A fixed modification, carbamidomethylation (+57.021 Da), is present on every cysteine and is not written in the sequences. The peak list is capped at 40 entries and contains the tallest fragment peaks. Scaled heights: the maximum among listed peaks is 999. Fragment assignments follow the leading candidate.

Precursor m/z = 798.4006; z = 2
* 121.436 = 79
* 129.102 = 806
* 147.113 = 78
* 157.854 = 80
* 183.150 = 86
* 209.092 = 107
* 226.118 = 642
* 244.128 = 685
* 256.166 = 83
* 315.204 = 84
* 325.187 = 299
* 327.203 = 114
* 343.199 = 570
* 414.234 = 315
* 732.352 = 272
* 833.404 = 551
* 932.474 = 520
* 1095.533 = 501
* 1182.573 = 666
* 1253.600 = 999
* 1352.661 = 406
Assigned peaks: y1 at 147.113, y8 at 732.352, y9 at 833.404, y10 at 932.474, y11 at 1095.533, y12 at 1182.573, y13 at 1253.600, y14 at 1352.661, b2 at 244.128, b3 at 343.199, b4 at 414.234, y1-H2O at 129.102, b2-H2O at 226.118, b3-H2O at 325.187, a3 at 315.204
ID: DKVASYVTGAEAEGAK
Probability: 99%
Next best: none
Modifications: none; Explained intensity: 93%; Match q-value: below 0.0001; Stretches of unproven order: D1-K2, G9-A15

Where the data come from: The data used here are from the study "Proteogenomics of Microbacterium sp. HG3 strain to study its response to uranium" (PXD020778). Material from Microbacterium sp. was analysed. Proteins were subjected to digestion with trypsin. Acquisition was done on Q Exactive HF.